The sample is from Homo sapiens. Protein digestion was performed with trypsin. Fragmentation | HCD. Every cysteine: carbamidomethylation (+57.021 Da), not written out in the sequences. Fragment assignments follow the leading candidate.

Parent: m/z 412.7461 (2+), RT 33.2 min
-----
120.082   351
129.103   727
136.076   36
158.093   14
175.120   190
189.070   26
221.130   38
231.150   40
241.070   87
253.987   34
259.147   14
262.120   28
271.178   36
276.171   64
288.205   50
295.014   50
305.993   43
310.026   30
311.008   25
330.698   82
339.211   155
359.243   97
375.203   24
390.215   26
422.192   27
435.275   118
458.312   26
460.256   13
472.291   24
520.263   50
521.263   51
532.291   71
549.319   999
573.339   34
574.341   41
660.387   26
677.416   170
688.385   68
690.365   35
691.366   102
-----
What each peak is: 120.082 immonium F; 158.093 y1-NH3; 175.120 y1; 259.147 b2-NH3; 262.120 internal NF; 271.178 y2-NH3; 276.171 b2; 288.205 y2; 330.698 y5-NH3^2; 339.211 y5^2; 375.203 internal NFL; 390.215 b3; 435.275 y3; 520.263 b4-NH3; 532.291 y4-NH3; 549.319 y4; 660.387 y5-NH3; 677.416 y5
Rank 1: FKNFLR (99%)
Molecular formula: C40H61N11O8
Monoisotopic mass: 823.4705 Da
Intensity explained: 60%
Cleavages seen: 5 of 5
Protein match: DNA replication licensing factor MCM2 (MCM2, P49736)
Taxon: Homo sapiens
Residues the ladder does not order: none